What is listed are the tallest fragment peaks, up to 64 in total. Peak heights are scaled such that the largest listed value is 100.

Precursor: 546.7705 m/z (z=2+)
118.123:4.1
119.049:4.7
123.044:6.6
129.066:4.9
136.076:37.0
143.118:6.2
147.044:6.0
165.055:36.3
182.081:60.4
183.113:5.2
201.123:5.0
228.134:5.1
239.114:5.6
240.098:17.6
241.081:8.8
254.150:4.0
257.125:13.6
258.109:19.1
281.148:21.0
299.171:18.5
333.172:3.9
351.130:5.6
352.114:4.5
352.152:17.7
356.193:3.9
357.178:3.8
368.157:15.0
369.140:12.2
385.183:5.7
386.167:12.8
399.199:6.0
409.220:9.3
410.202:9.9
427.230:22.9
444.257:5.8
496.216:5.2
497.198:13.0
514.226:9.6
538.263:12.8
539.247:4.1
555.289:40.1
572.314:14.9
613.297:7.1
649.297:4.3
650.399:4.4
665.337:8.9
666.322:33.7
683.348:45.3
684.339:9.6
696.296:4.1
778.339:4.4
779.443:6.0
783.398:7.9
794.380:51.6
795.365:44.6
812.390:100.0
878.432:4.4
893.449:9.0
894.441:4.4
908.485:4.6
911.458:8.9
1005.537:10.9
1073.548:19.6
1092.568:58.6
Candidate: QAVQQQEVY (95%)
Calculated mass: 1091.5247 Da
Explained intensity: 54%
Bonds covered: 6 of 8
Source protein: Spectrin alpha chain, non-erythrocytic 1 (SPTAN1, Q13813)
Precursor neutral mass: 1091.526 Da
Peaks accounted for:
118.123:4.1 [?]
119.049:4.7 [?]
123.044:6.6 [?]
129.066:4.9 [?]
136.076:37.0 [imm(Y)]
143.118:6.2 [?]
147.044:6.0 [?]
165.055:36.3 [?]
182.081:60.4 [y1]
183.113:5.2 [?]
201.123:5.0 [?]
228.134:5.1 [internal VQ]
239.114:5.6 [?]
240.098:17.6 [internal QE-H2O]
241.081:8.8 [?]
254.150:4.0 [?]
257.125:13.6 [internal QQ]
258.109:19.1 [internal QE]
281.148:21.0 [y2]
299.171:18.5 [b3]
333.172:3.9 [?]
351.130:5.6 [?]
352.114:4.5 [?]
352.152:17.7 [?]
356.193:3.9 [internal VQQ]
357.178:3.8 [internal QEV]
368.157:15.0 [internal QQE-H2O]
369.140:12.2 [?]
385.183:5.7 [internal QQQ]
386.167:12.8 [internal QQE]
399.199:6.0 [?]
409.220:9.3 [b4-H2O]
410.202:9.9 [b4-NH3]
427.230:22.9 [b4]
444.257:5.8 [?]
496.216:5.2 [?]
497.198:13.0 [?]
514.226:9.6 [internal QQQE]
538.263:12.8 [?]
539.247:4.1 [?]
555.289:40.1 [b5]
572.314:14.9 [?]
613.297:7.1 [?]
649.297:4.3 [?]
650.399:4.4 [?]
665.337:8.9 [b6-H2O]
666.322:33.7 [?]
683.348:45.3 [b6]
684.339:9.6 [?]
696.296:4.1 [?]
778.339:4.4 [?]
779.443:6.0 [?]
783.398:7.9 [?]
794.380:51.6 [?]
795.365:44.6 [b7-NH3]
812.390:100.0 [b7]
878.432:4.4 [?]
893.449:9.0 [?]
894.441:4.4 [?]
908.485:4.6 [?]
911.458:8.9 [b8]
1005.537:10.9 [?]
1073.548:19.6 [?]
1092.568:58.6 [?]

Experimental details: Species of origin: Homo sapiens. Experimental condition: material: primary tumor tissue (sigmoid colon); clinical group: colon adenocarcinoma; extract: HLA class I peptides (W6/32 immunoprecipitation). Was there a digestion step? No, the peptides were measured without protease treatment. Mass spectrometer: Orbitrap Ascend.